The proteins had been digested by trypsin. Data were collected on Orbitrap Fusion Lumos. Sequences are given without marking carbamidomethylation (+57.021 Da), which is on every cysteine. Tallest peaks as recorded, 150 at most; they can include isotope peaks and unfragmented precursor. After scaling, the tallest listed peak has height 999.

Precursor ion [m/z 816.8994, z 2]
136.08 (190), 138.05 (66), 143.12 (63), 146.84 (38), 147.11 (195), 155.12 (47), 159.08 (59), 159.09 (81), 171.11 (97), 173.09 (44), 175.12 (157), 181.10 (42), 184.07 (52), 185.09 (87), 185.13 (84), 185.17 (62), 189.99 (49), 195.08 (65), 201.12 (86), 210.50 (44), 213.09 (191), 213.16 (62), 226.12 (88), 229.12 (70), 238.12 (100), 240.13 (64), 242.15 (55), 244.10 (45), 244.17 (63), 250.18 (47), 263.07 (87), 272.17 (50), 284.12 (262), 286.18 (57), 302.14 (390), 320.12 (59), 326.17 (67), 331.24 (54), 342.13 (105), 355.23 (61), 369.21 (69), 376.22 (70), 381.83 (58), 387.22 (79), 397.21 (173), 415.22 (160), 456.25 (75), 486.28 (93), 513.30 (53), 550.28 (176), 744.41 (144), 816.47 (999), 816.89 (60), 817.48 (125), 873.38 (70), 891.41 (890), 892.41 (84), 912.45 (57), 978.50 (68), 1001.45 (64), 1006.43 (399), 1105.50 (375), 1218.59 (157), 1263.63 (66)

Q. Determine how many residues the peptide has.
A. 16 residues in total.

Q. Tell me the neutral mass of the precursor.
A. Result 1631.784 Da; calc: (m/z − 1.00728) × 2.

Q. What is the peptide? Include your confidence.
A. {"ETALLVDPEN(deam)SSSAAK": "highly likely"}

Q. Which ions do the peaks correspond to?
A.
147.11  y1 +K
376.22  y4 +SAA
550.28  y6 +SS
891.41  y9 +PEN(deam)
1006.43  y10 +D
1105.50  y11 +V
1218.59  y12 +L
302.14  b3 +ETA
415.22  b4 +L
201.12  y2-NH3
213.09  b2-H2O
284.12  b3-H2O
397.21  b4-H2O
387.22  a4
159.08  internal SA
173.09  internal TA
185.13  internal AL
185.17  internal LV-CO
213.16  internal LV
286.18  internal TAL
342.13  internal DPE
892.41  y9 M+1

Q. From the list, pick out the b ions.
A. b3 and b4.